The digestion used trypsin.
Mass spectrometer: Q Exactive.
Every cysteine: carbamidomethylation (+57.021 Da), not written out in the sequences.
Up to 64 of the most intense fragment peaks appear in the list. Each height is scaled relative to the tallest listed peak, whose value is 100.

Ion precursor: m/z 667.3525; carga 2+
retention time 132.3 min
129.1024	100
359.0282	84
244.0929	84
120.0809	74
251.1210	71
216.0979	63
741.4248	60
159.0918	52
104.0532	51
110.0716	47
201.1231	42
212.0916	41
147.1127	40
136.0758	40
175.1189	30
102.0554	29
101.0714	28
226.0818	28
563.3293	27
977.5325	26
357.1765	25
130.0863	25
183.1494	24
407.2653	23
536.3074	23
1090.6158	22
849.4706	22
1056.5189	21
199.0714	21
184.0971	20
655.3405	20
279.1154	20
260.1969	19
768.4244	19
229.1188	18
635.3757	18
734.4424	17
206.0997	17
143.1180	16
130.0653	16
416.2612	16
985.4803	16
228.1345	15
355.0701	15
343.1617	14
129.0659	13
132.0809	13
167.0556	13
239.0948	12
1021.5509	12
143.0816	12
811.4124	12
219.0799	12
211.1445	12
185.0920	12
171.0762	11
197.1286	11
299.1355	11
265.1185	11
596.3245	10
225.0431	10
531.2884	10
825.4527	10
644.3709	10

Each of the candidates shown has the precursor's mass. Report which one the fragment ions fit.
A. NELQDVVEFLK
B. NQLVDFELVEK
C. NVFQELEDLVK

Chosen: A (NELQDVVEFLK). b and y ions matched to peaks: 11 for A, 1 for B and 1 for C.

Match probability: 0.99
Interpreted peaks: 101.0714 (Imm-Q) | 102.0554 (Imm-E) | 120.0809 (Imm-F) | 129.1024 (y1-H2O) | 130.0863 (y1-NH3) | 147.1127 (y1) | 216.0979 (a2) | 226.0818 (b2-H2O) | 244.0929 (b2) | 260.1969 (y2) | 343.1617 (internal-QDV) | 357.1765 (b3) | 407.2653 (y3) | 536.3074 (y4) | 635.3757 (y5) | 734.4424 (y6) | 849.4706 (y7) | 977.5325 (y8) | 1090.6158 (y9)